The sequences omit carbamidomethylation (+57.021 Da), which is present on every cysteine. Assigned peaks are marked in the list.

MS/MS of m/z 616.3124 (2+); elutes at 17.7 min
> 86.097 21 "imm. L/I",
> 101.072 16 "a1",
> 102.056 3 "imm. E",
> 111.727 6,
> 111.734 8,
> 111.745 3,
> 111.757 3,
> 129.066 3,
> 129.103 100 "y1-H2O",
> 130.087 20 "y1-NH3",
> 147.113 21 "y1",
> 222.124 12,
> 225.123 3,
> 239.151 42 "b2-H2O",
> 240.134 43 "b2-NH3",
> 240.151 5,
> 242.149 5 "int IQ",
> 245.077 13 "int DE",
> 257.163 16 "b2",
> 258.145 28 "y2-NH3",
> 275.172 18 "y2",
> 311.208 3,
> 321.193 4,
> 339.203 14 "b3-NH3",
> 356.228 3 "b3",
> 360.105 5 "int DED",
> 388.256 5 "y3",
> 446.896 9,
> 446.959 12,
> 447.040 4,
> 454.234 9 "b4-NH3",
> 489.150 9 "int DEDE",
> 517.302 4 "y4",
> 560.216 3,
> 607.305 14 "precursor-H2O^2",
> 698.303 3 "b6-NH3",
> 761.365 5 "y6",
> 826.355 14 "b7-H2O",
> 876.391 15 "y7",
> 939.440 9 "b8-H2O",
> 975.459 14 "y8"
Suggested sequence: QKVDEDEIQK
Confidence in the match: confident
Molecular formula: C51H86N14O21 | Theoretical neutral mass: 1230.6092 Da | Precursor mass error: +0.9 ppm | Intensity explained: 86% | Cleavages seen: 7 of 9 | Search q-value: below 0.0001 | Source protein: Transcription initiation factor TFIID subunit 11 (TAF11, Q15544) | Protein positions: 96-105 | Species: Homo sapiens

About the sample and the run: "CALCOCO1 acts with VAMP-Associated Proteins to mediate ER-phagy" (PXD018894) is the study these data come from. The sample under study is from Homo sapiens. Recorded for this sample: strain: Flp-In T-REx HEK293; material: cell lysate; genotype: stable expression of EGFP-CALCOCO1; treatment: bait: EGFP-CALCOCO1; extract: GFP immunoprecipitate. enzyme=trypsin. MS2 spectra: HCD, acquired on Q Exactive.